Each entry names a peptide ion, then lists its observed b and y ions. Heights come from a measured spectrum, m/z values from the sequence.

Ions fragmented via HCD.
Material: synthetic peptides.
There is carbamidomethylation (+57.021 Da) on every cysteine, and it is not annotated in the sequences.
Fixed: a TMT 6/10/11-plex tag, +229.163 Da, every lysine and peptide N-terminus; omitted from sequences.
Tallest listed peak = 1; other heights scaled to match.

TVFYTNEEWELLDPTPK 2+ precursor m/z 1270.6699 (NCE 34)
  (473.3285 1.000) (y2)
  (671.4290 0.970) (y4)
  (430.2863 0.200) (b2)
  (577.3547 0.200) (b3)
  (740.4180 0.160) (b4)
  (331.2179 0.150) (b1)
  (1213.5939 0.150) (b8)
  (841.4657 0.110) (b5)
  (786.4559 0.100) (y5)
  (1528.7157 0.090) (b10)
  (376.2757 0.080) (y1)
  (1084.5513 0.080) (b7)
  (1641.7998 0.060) (b11)
  (955.5087 0.050) (b6)
  (574.3762 0.030) (y3)
  (899.5400 0.030) (y6)
  (1012.6240 0.030) (y7)
  (1399.6731 0.030) (b9)
  (1869.9108 0.030) (b13)

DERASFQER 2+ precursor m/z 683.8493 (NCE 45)
  (175.1190 1.000) (y1)
  (511.7543 0.430) (y8²⁺)
  (737.3577 0.390) (y6)
  (345.1971 0.370) (b1)
  (666.3206 0.220) (y5)
  (447.2330 0.170) (y7²⁺)
  (474.2397 0.150) (b2)
  (579.2885 0.120) (y4)
  (304.1616 0.090) (y2)
  (432.2201 0.090) (y3)
  (532.2722 0.080) (b7²⁺)
  (1192.5796 0.080) (b8)
  (630.3409 0.050) (b3)
  (935.4784 0.040) (b6)
  (394.7086 0.030) (b5²⁺)

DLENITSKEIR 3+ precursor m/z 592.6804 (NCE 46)
  (345.1971 1.000) (b1)
  (701.3668 0.980) (b4)
  (288.2030 0.870) (y2)
  (175.1190 0.850) (y1)
  (587.3238 0.840) (b3)
  (458.2812 0.510) (b2)
  (814.4508 0.190) (b5)
  (962.5832 0.130) (y6)
  (915.4985 0.080) (b6)
  (861.5355 0.070) (y5)
  (417.2456 0.060) (y3)
  (716.4221 0.060) (y10²⁺)
  (1189.7102 0.060) (y8)
  (1002.5305 0.050) (b7)
  (595.3588 0.040) (y8²⁺)
  (680.3978 0.040) (b8²⁺)
  (1075.6672 0.040) (y7)
  (1318.7528 0.040) (y9)
  (538.3373 0.030) (y7²⁺)
  (744.9191 0.030) (b9²⁺)
  (481.7953 0.020) (y6²⁺)
  (387.7554 0.010) (y4²⁺)

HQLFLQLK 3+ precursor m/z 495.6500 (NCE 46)
  (495.2877 1.000) (b2)
  (367.2291 0.890) (b1)
  (248.1475 0.630) (b2²⁺)
  (376.2757 0.580) (y1)
  (489.3598 0.370) (y2)
  (608.3718 0.360) (b3)
  (617.4184 0.150) (y3)
  (304.6895 0.120) (b3²⁺)
  (755.4402 0.120) (b4)
  (184.1182 0.060) (b1²⁺)
  (730.5024 0.060) (y4)

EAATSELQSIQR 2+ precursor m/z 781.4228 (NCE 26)
  (359.2128 1.000) (b1)
  (1203.6328 0.990) (y11)
  (818.4093 0.880) (b6)
  (1061.5586 0.790) (y9)
  (744.4363 0.780) (y6)
  (1132.5957 0.630) (y10)
  (501.2870 0.570) (b3)
  (175.1190 0.560) (y1)
  (430.2499 0.510) (b2)
  (1059.5520 0.440) (b8)
  (1387.7267 0.420) (b11)
  (602.3347 0.410) (b4)
  (931.4934 0.400) (b7)
  (960.5109 0.330) (y8)
  (1146.5840 0.330) (b9)
  (1259.6681 0.250) (b10)
  (303.1775 0.200) (y2)
  (631.3522 0.200) (y5)
  (503.2936 0.150) (y4)
  (689.3668 0.150) (b5)
  (873.4789 0.100) (y7)
  (416.2616 0.080) (y3)

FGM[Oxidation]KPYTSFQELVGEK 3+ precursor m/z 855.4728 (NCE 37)
  (562.3398 1.000) (y3)
  (661.4082 0.550) (y4)
  (376.2757 0.400) (y1)
  (774.4922 0.310) (y5)
  (895.9630 0.240) (b11²⁺)
  (903.5349 0.210) (y6)
  (505.3183 0.130) (y2)
  (831.4417 0.120) (b10²⁺)
  (1031.5934 0.110) (y7)
  (377.2386 0.100) (b1)
  (1265.6938 0.100) (y9)
  (693.8782 0.090) (b8²⁺)
  (952.5051 0.090) (b12²⁺)
  (767.4124 0.070) (b9²⁺)
  (1626.8577 0.070) (y12)
  (434.2601 0.060) (b2)
  (469.7803 0.060) (b4²⁺)
  (650.3622 0.060) (b7²⁺)
  (1178.6619 0.060) (y8)
  (599.8384 0.050) (b6²⁺)
  (992.5614 0.050) (y13²⁺)
  (1094.5898 0.040) (y15²⁺)
  (1366.7416 0.040) (y10)
  (938.5534 0.030) (b4)
  (1095.0713 0.030) (b15²⁺)
  (581.2955 0.020) (b3)
  (1002.0392 0.020) (b13²⁺)
  (518.3067 0.010) (b5²⁺)
  (1030.5500 0.010) (b14²⁺)
  (1198.6694 0.010) (b6)
  (1529.8049 0.010) (y11)

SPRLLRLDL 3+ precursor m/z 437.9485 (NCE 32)
  (285.6817 1.000) (b3²⁺)
  (317.2022 0.750) (b1)
  (132.1019 0.500) (y1)
  (398.7657 0.417) (b5²⁺)
  (629.3981 0.417) (y5)
  (247.1288 0.333) (y2)
  (498.3217 0.333) (y8²⁺)
  (342.2237 0.250) (b4²⁺)
  (516.3140 0.250) (y4)
  (742.4822 0.250) (y6)
  (476.8163 0.083) (b6²⁺)
  (570.3561 0.083) (b3)

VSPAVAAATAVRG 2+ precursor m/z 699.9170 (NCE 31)
  (329.2386 1.000) (b1)
  (416.2707 0.740) (b2)
  (1070.5953 0.620) (y12)
  (983.5632 0.480) (y11)
  (662.4009 0.310) (b12²⁺)
  (716.4050 0.190) (y8)
  (683.4290 0.170) (b5)
  (754.4661 0.120) (b6)
  (584.3605 0.110) (b4)
  (825.5032 0.080) (b7)
  (331.2088 0.070) (y3)
  (645.3679 0.070) (y7)
  (815.4734 0.070) (y9)
  (232.1404 0.050) (y2)
  (896.5403 0.050) (b8)
  (402.2459 0.040) (y4)
  (574.3307 0.040) (y6)
  (886.5105 0.040) (y10)
  (997.5880 0.040) (b9)
  (503.2936 0.030) (y5)
  (1068.6251 0.030) (b10)
  (535.8013 0.020) (y12²⁺)
  (1167.6935 0.020) (b11)

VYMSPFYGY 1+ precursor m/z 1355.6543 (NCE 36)
  (492.3019 1.000) (b2)
  (329.2386 0.820) (b1)
  (623.3424 0.640) (b3)
  (710.3745 0.390) (b4)
  (954.4957 0.080) (b6)
  (402.1660 0.030) (y3)
  (182.0812 0.020) (y1)
  (239.1026 0.020) (y2)
  (807.4272 0.020) (b5)
  (1117.5590 0.020) (b7)

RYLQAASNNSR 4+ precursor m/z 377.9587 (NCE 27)
  (431.2608 1.000) (b5²⁺)
  (395.7423 0.620) (b4²⁺)
  (331.7130 0.380) (b3²⁺)
  (466.7794 0.320) (b6²⁺)
  (577.2689 0.260) (y5)
  (510.2954 0.230) (b7²⁺)
  (376.1939 0.210) (y3)
  (262.1510 0.190) (y2)
  (567.3169 0.190) (b8²⁺)
  (490.2368 0.160) (y4)
  (175.1190 0.150) (y1)
  (275.1710 0.110) (b2²⁺)

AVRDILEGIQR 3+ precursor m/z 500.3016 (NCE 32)
  (542.3217 1.000) (b8²⁺)
  (598.8636 0.800) (b9²⁺)
  (602.3256 0.800) (y5)
  (662.8929 0.800) (b10²⁺)
  (336.2055 0.750) (b4²⁺)
  (473.2831 0.680) (y4)
  (175.1190 0.650) (y1)
  (513.8109 0.530) (b7²⁺)
  (715.4097 0.460) (y6)
  (828.4938 0.370) (y7)
  (943.5208 0.170) (y8)
  (278.6920 0.160) (b3²⁺)
  (1083.6360 0.150) (b8)
  (449.2896 0.130) (b6²⁺)
  (599.8488 0.130) (y10²⁺)
  (392.7476 0.110) (b5²⁺)
  (400.2757 0.100) (b2)
  (1196.7201 0.070) (b9)
  (416.2616 0.060) (y3)
  (303.1775 0.050) (y2)
  (301.2073 0.040) (b1)

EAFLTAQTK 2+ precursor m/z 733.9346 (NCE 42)
  (359.2128 1.000) (b1)
  (430.2499 0.880) (b2)
  (577.3184 0.670) (b3)
  (376.2757 0.460) (y1)
  (477.3234 0.340) (y2)
  (690.4024 0.300) (b4)
  (676.4191 0.190) (y4)
  (791.4501 0.190) (b5)
  (777.4668 0.180) (y5)
  (605.3820 0.170) (y3)
  (862.4872 0.100) (b6)
  (890.5508 0.090) (y6)
  (990.5458 0.070) (b7)
  (1108.6564 0.050) (y8)
  (1037.6193 0.040) (y7)
  (1091.5934 0.020) (b8)